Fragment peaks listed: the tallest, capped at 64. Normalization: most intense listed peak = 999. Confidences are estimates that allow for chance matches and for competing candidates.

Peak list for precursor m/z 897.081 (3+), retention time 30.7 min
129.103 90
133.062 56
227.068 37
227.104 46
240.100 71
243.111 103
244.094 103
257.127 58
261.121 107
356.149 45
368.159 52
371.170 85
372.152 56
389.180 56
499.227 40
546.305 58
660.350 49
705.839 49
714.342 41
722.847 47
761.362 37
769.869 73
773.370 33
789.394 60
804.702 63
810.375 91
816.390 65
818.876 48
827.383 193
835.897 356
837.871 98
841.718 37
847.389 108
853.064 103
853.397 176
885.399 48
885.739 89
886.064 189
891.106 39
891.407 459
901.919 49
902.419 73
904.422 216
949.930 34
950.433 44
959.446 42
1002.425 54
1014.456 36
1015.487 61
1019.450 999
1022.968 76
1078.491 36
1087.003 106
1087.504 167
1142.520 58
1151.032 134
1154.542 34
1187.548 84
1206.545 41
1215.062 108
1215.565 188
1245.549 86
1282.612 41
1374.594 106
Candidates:
#1 REFLNEDDPEEKGDKNQQQQQN (very strong)
Monoisotopic mass: 2688.2012 Da | Explained intensity: 74% | Cleavages seen: 15 of 21 | Precursor neutral mass: 2688.221 Da | Order taken from the database: R1-L4, P9-E10, G13-D14, N16-Q17
Labelled peaks:
mz,ion
133.062,y1
227.104,internal PE
243.111,y2-H2O
244.094,y2-NH3
257.127,internal QQ
261.121,y2
356.149,internal PEE
371.170,y3-H2O
372.152,y3-NH3
389.180,y3
499.227,y4-H2O
546.305,b4
660.350,b5
722.847,y12 2+
789.394,b6
827.383,y14-NH3 2+
835.897,y14 2+
837.871,b14 2+
891.407,parent-NH3 3+
901.919,b15 2+
902.419,b15 2+ M+1
904.422,b7
949.930,b16-H2O 2+
950.433,b16-NH3 2+
1002.425,b8-NH3
1014.456,b17-NH3 2+
1019.450,b8
1022.968,b17 2+
1078.491,b18-NH3 2+
1087.003,b18 2+
1087.504,b18 2+ M+1
1142.520,b19-NH3 2+
1151.032,b19 2+
1187.548,y10
1206.545,b20-NH3 2+
1215.062,b20 2+
1215.565,b20 2+ M+1
1245.549,b10
1374.594,b11

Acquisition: The sample was taken from Homo sapiens. Fragmentation used: HCD.